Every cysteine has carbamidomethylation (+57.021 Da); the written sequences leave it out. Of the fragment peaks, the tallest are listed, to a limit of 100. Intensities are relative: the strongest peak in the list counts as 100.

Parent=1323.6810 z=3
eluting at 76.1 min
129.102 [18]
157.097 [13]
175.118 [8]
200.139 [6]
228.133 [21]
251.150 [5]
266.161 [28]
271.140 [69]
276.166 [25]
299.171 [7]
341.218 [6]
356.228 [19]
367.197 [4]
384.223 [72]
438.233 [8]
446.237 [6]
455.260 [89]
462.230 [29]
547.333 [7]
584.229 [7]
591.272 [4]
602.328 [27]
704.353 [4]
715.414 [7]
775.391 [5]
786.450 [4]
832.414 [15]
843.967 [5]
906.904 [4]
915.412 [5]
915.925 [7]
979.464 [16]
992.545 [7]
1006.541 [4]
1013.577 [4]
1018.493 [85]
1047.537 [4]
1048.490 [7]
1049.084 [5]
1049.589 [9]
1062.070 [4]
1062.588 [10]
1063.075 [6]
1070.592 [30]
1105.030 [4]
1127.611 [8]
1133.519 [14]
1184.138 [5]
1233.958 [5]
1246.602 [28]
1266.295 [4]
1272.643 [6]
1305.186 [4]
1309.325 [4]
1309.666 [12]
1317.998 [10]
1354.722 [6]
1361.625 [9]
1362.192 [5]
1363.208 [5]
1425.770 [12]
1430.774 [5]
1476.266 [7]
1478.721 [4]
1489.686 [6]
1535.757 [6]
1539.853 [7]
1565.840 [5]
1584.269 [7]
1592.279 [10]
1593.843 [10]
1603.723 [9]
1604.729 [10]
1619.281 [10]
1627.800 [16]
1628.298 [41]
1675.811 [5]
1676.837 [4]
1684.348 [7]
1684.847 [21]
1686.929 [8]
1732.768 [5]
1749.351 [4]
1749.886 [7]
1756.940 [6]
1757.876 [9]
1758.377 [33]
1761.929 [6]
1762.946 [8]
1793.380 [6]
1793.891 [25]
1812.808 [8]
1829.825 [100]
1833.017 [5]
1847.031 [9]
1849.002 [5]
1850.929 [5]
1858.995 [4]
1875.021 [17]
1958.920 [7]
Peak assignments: y1 +R = 175.118, y2 +T = 276.166, y4 +GE = 462.230, y5 +E = 591.272, y6 +L = 704.353, y7 +A = 775.391, y8 +G = 832.414, y9 +W = 1018.493, y10 +D = 1133.519, y11 +I = 1246.602, y12 +D = 1361.625, y13 +Q = 1489.686, y14 +N = 1603.723, y15 +E = 1732.768, y16 +P = 1829.825, y16^2 = 915.412, y17^2 +K = 979.464, y25^2 = 1478.721, y27^2 +NL = 1592.279, y28^2 +A = 1627.800, y29^2 +I = 1684.348, y30^2 +F = 1757.876, y31^2 +A = 1793.380, b1 +(+43.01)-L = 157.097, b2 +N = 271.140, b3 +L = 384.223, b4 +A = 455.260, b5 +F = 602.328, b6 +I = 715.414, b7 +A = 786.450, b9 +NL = 1013.577, b12 +FNR = 1430.774, b13 +Y = 1593.843, b15 +PA = 1761.929, b16 +L = 1875.021, b17^2 +H = 1006.541, b18^2 +K = 1070.592, b23^2 = 1362.192, b25^2 +ID = 1476.266, y16-17 = 1812.808, y16-17^2 = 906.904, y28-17^2 = 1619.281, y30-17^2 = 1749.351, b3-17 = 367.197, b4-17 = 438.233, b18-17^2 = 1062.070, a1 = 129.102, a3 = 356.228, a16 = 1847.031, prec-17^3 = 1317.998, internal-NL-28 = 200.139, internal-NL = 228.133, internal-LH = 251.150, internal-HK = 266.161, internal-NLA = 299.171, internal-NLAF = 446.237, internal-PALHK = 547.333, internal-PENQD = 584.229, y14 M+1 = 1604.729, y28^2 M+1 = 1628.298, y29^2 M+1 = 1684.847, y30^2 M+1 = 1758.377, b15 M+1 = 1762.946
Sequences that fit:
1. (+43.01)-LNLAFIANLFNRYPALHKPENQDIDWGALEGETR [high, 99%]
Mods: carbamylation on the N-terminus
Formula: C179H270N50O53
Error: +6.1 ppm
Matched intensity: 82%
Bond coverage: 28 of 33
Organism: Homo sapiens
Precursor neutral mass: 3968.021 Da
Residues the ladder does not order: N8-L9, F10-R12, P14-A15, G31-E32

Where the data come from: Biological source: Homo sapiens. Experimental condition: clinical group: histologically normal; time: adult; material: natural killer cells; extract: basic reversed-phase peptide fractionation; method: basic reversed-phase fractionation, LTQ Orbitrap Elite; fraction: 15. Cleaved with trypsin. Tandem mass spectra were obtained by HCD.